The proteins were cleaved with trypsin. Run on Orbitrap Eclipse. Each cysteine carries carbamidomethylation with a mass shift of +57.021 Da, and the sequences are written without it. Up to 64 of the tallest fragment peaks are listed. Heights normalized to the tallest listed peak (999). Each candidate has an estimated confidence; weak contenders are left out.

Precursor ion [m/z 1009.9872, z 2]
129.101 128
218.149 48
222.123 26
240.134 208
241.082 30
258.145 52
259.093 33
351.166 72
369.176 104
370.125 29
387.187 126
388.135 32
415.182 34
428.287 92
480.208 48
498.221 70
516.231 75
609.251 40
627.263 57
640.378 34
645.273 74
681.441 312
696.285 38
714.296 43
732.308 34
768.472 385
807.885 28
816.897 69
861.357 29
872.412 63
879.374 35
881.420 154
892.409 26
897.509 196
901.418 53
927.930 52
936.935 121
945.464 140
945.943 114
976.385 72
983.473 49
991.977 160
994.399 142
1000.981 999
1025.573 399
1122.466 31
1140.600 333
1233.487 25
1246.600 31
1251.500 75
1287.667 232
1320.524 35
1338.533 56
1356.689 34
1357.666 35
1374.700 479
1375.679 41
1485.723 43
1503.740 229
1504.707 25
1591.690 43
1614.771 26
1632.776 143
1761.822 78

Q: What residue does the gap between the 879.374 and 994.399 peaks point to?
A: The interval measures 115.025 and matches aspartate (D), residue mass 115.027.

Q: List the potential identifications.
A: EKEEESFDQESPRPIAK (confidence 0.99)

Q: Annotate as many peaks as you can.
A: 1000.981 parent-H2O^2+, 1374.700 y12, 1025.573 y9, 768.472 y7, 1140.600 y10, 681.441 y6, 1287.667 y11, 1503.740 y13, 240.134 b2-H2O, 897.509 y8, 881.420 y15^2+, 1632.776 y14, 994.399 b8, 945.464 y16^2+, 129.101 y1-H2O, 387.187 b3, 936.935 b16^2+, 369.176 b3-H2O, 428.287 y4, 1761.822 y15, 1251.500 b10, 516.231 b4, 645.273 b5, 976.385 b8-H2O, 498.221 b4-H2O, 816.897 y14^2+, 872.412 y15-H2O^2+, 627.263 b5-H2O, 1338.533 b11, 901.418 b15^2+, 258.145 b2, 927.930 b16-H2O^2+, 218.149 y2, 1485.723 y13-H2O, 714.296 b6-H2O, 1591.690 b13, 1320.524 b11-H2O, 879.374 b7, 1357.666 y12-NH3, 732.308 b6, 1356.689 y12-H2O, 259.093 int EE, 388.135 int EEE, 1122.466 b9, 241.082 int EE-H2O, 861.357 b7-H2O, 370.125 int EEE-H2O, 807.885 y14-H2O^2+, 1614.771 y14-H2O, 892.409 b15-H2O^2+, 1233.487 b10-H2O

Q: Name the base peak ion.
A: m/z 1000.981 = parent-H2O^2+; the whole peptide after loss of water.